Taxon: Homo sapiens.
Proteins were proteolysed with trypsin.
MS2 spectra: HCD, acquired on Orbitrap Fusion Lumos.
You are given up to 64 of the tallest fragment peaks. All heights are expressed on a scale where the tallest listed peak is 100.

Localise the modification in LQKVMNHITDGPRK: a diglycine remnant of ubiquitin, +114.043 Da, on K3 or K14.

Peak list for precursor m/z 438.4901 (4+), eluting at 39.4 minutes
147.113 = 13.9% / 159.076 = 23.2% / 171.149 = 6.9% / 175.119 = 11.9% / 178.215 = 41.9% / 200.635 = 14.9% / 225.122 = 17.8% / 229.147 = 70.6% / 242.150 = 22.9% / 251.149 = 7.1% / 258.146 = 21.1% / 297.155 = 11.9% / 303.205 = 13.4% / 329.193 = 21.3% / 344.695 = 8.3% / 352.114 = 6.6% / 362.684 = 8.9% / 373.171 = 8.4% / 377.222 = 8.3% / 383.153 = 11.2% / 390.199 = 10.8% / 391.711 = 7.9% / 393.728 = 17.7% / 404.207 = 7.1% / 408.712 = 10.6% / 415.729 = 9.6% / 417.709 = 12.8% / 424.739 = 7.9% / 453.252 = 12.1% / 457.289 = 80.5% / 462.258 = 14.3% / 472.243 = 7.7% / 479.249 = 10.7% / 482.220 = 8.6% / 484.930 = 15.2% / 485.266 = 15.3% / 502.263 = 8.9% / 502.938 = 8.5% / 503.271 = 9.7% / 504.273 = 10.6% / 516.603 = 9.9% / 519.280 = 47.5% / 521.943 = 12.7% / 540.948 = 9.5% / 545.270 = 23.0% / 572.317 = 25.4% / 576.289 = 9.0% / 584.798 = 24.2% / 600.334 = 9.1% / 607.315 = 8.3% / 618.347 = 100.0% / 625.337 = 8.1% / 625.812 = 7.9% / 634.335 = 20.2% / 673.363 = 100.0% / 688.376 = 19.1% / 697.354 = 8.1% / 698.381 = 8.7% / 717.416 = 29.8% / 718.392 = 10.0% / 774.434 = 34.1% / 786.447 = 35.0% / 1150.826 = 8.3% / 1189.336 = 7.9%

It is on K3, making the peptide LQK(+114.04)VMNHITDGPRK. K3 fits y4²⁺ at 229.147, y4 at 457.289 and y6 at 673.363; the alternative, K14, fails to.

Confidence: almost certain
Interpreted peaks:
* 673.363 = y6
* 457.289 = y4
* 229.147 = y4²⁺
* 519.280 = y9²⁺
* 786.447 = y7
* 572.317 = y5
* 584.798 = y10²⁺
* 242.150 = b2
* 634.335 = y11²⁺
* 225.122 = y6³⁺
* 393.728 = y7²⁺
* 200.635 = y3²⁺
* 462.258 = y8²⁺
* 147.113 = y1
* 453.252 = y8-H2O²⁺
* 383.153 = int MNH
* 390.199 = y10³⁺
* 576.289 = y10-NH3²⁺
* 482.220 = int VMNH
* 625.337 = y11-H2O²⁺
* 625.812 = y11-NH3²⁺
* 251.149 = int HI